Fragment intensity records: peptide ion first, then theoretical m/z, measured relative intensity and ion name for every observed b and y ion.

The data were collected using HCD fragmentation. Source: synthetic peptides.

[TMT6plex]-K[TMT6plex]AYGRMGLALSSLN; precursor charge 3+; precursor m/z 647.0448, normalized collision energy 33
847.495,100 "b12++"
133.061,73 "y1"
668.402,50 "b8++"
803.979,45 "b11++"
703.921,36 "b9++"
760.463,36 "b10++"
246.145,23 "y2"
904.037,23 "b13++"
294.218,9 "b1++"
587.428,5 "b1"
611.860,5 "b7++"

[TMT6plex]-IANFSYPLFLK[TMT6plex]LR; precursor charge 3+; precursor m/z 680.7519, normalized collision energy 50
528.334,100 "b3"
343.254,52 "b1"
414.291,49 "b2"
175.119,33 "y1"
675.403,31 "b4"
762.435,26 "b5"
1115.750,14 "y7"
288.203,7 "y2"
925.498,7 "b6"
905.613,6 "y5"
558.379,4 "y7++"
645.461,4 "y3"
758.545,4 "y4"
1018.697,4 "y6"
1278.814,2 "y8"
1365.846,2 "y9"

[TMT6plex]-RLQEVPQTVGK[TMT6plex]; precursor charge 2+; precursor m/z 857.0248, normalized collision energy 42
756.457,100 "b4"
858.525,89 "y6"
433.297,88 "y2"
386.271,50 "b1"
376.276,41 "y1"
855.525,30 "b5"
633.413,27 "y4"
532.366,25 "y3"
627.414,16 "b3"
499.355,14 "b2"
957.593,9 "y7"
1080.636,9 "b7"
1337.774,9 "b10"

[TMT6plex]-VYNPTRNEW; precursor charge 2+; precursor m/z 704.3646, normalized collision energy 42
606.345,100 "b3"
329.239,60 "b1"
492.302,46 "b2"
802.384,20 "y6"
1079.490,17 "y8"
804.445,11 "b5"
480.777,8 "b6++"
916.427,8 "y7"
205.097,7 "y1"
604.284,7 "y4"
703.398,5 "b4"
537.798,2 "b7++"

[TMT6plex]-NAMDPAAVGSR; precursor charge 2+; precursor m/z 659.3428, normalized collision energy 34
657.368,100 "y7"
661.318,81 "b4"
344.213,9 "b1"
175.119,7 "y1"
415.250,6 "b2"
900.445,6 "b7"
546.291,4 "b3"
829.408,4 "b6"
319.172,2 "y3"
772.395,2 "y8"
903.435,2 "y9"
974.472,2 "y10"
999.513,2 "b8"
418.241,1 "y4"
1143.567,1 "b10"

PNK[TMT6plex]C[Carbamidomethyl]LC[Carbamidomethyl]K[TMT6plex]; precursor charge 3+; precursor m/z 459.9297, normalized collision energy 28
536.306,100 "y2"
285.184,46 "b3++"
365.199,43 "b4++"
583.843,41 "y5++"
640.865,39 "y6++"
421.741,32 "b5++"
376.276,27 "y1"
649.390,27 "y3"
212.103,16 "b2"
809.421,14 "y4"
569.361,7 "b3"
501.757,5 "b6++"
268.657,4 "y2++"

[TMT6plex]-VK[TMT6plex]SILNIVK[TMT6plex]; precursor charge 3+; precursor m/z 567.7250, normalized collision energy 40
557.373,100 "b6++"
475.344,58 "y2"
376.276,53 "y1"
443.810,52 "b4++"
387.268,51 "b3++"
773.529,44 "b3"
500.352,38 "b5++"
702.471,34 "y4"
815.555,25 "y5"
588.428,21 "y3"
613.915,21 "b7++"
1113.740,16 "b6"
329.239,12 "b1"
686.968,12 "y8++"
343.752,11 "b2++"
886.613,8 "b4"
1015.671,7 "y7"
663.450,6 "b8++"
686.497,6 "b2"
999.697,6 "b5"
928.639,5 "y6"
1226.824,4 "b7"
1325.892,2 "b8"

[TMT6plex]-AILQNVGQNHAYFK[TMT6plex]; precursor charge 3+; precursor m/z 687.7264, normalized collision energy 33
688.386,100 "b11++"
686.407,38 "y3"
757.445,28 "y4"
523.344,18 "y2"
652.867,18 "b10++"
769.477,14 "b5"
376.276,11 "y1"
655.434,10 "b4"
447.755,9 "y5++"
527.375,8 "b3"
868.545,8 "b6"
414.291,7 "b2"
1167.668,6 "b9"
301.207,5 "b1"
597.317,5 "y8++"
769.917,5 "b12++"
894.503,5 "y5"
925.567,5 "b7"
504.777,4 "y6++"
1053.625,4 "b8"
646.851,3 "y9++"
824.444,2 "y12++"
1008.546,2 "y6"
1193.626,2 "y8"
703.873,1 "y10++"
880.986,1 "y13++"

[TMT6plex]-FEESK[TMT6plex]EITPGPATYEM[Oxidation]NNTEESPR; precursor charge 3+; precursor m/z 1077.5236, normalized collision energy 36
711.898,100 "b8++"
604.832,78 "b6++"
661.374,67 "b7++"
788.935,33 "b10++"
359.204,21 "y3"
1208.656,21 "b6"
946.422,15 "y8"
488.246,14 "y4"
635.324,14 "b3"
272.172,13 "y2"
923.504,13 "b13++"
506.281,12 "b2"
1069.557,12 "b15++"
1321.740,12 "b7"
377.239,10 "b1"
540.310,10 "b5++"
904.891,9 "y16++"
617.289,7 "y5"
718.337,7 "y6"
832.380,7 "y7"
1093.458,7 "y9"
1808.776,7 "y16"
175.119,6 "y1"
1079.614,6 "b5"
722.356,5 "b4"
1005.035,5 "b14++"
1385.564,5 "y11"
760.424,4 "b9++"
827.854,4 "y14++"
1576.862,4 "b10"
837.461,3 "b11++"
1486.611,3 "y12"
1557.649,2 "y13"
856.365,1 "y15++"
1298.624,1 "y21++"

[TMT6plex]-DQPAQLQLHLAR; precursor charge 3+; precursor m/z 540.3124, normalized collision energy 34
473.256,100 "b2"
641.346,43 "b4"
769.404,43 "b5"
496.299,41 "y4"
609.383,39 "y5"
737.442,36 "y6"
850.526,24 "y7"
359.240,17 "y3"
248.653,15 "y4++"
175.119,11 "y1"
882.488,10 "b6"
978.584,10 "y8"
246.156,9 "y2"
425.767,7 "y7++"
345.197,6 "b1"
1010.547,6 "b7"
305.195,5 "y5++"
570.308,3 "b3"
687.391,3 "b10++"
369.224,2 "y6++"
630.849,2 "b9++"
1049.621,2 "y9"
1123.631,2 "b8"
489.796,1 "y8++"
573.841,1 "y10++"
722.909,1 "b11++"

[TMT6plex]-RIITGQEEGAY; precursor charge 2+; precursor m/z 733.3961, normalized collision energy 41
182.081,100 "y1"
514.309,84 "b7++"
578.830,62 "b8++"
607.341,58 "b9++"
449.787,53 "b6++"
898.567,37 "b6"
386.271,35 "b1"
1027.610,33 "b7"
770.509,31 "b5"
1213.674,19 "b9"
253.118,18 "y2"
1156.652,17 "b8"
385.758,14 "b5++"
499.355,12 "b2"
612.439,12 "b3"
713.487,6 "b4"
642.859,5 "b10++"

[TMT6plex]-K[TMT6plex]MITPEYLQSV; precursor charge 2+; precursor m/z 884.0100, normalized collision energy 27
781.954,100 "b9++"
717.925,48 "b8++"
825.470,42 "b10++"
661.383,30 "b7++"
932.600,16 "b4"
579.852,14 "b6++"
1434.843,10 "b8"
835.420,7 "y7"
1321.759,7 "b7"
333.177,6 "y3"
831.553,6 "b3"
1158.696,5 "b6"
118.086,2 "y1"
205.118,2 "y2"
446.261,2 "y4"
587.428,2 "b1"
936.467,2 "y8"

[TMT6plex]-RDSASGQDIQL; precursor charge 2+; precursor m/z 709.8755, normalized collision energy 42
523.757,100 "b8++"
1046.506,23 "b8"
466.243,12 "b7++"
488.271,8 "y4"
132.102,4 "y1"
386.271,4 "b1"
402.214,4 "b6++"
501.298,4 "b2"
803.421,4 "b6"
260.160,3 "y2"
580.299,3 "b9++"
931.479,3 "b7"
373.703,2 "b5++"
644.328,2 "b10++"
588.330,1 "b3"
659.367,1 "b4"
746.399,1 "b5"

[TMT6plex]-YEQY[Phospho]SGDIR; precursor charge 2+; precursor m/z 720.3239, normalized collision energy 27
288.203,100 "y2"
1152.445,28 "b7"
175.119,7 "y1"
393.234,4 "b1"
522.276,4 "b2"
1265.529,2 "b8"
650.335,1 "b3"